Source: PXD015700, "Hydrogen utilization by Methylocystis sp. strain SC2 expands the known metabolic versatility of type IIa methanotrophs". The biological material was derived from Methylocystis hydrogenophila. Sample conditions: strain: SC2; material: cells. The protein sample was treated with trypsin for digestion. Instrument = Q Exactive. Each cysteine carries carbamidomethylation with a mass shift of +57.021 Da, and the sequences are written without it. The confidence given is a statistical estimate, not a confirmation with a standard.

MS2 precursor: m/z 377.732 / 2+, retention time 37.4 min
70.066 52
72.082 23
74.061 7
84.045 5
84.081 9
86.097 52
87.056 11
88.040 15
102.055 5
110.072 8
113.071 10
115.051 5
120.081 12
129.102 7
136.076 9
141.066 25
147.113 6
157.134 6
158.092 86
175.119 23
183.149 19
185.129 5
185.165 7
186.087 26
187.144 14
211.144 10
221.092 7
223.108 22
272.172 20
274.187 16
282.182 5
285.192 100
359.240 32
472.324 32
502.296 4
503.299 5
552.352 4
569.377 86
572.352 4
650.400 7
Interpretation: GQPLALR
Posterior probability: 90%
Mods: none; Share of listed intensity explained: 68%; Bonds covered: 4 of 6; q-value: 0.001; Observed mass: 753.449 Da; Stretches of unproven order: G1-Q2, A5-L6
Annotated peaks:
70.066 52 imm(P)
72.082 23 ?
74.061 7 ?
84.045 5 imm(Q-NH3)
84.081 9 ?
86.097 52 imm(L/I)
87.056 11 ?
88.040 15 ?
102.055 5 ?
110.072 8 ?
113.071 10 ?
115.051 5 ?
120.081 12 ?
129.102 7 ?
136.076 9 ?
141.066 25 ?
147.113 6 ?
157.134 6 int(LA-CO)
158.092 86 a2+
175.119 23 y1+
183.149 19 int(PL-CO)
185.129 5 int(LA)
185.165 7 ?
186.087 26 b2+
187.144 14 ?
211.144 10 int(PL)
221.092 7 ?
223.108 22 ?
272.172 20 ?
274.187 16 ?
282.182 5 int(PLA)
285.192 100 y5++
359.240 32 y3+
472.324 32 y4+
502.296 4 ?
503.299 5 ?
552.352 4 y5-NH3+
569.377 86 y5+
572.352 4 ?
650.400 7 ?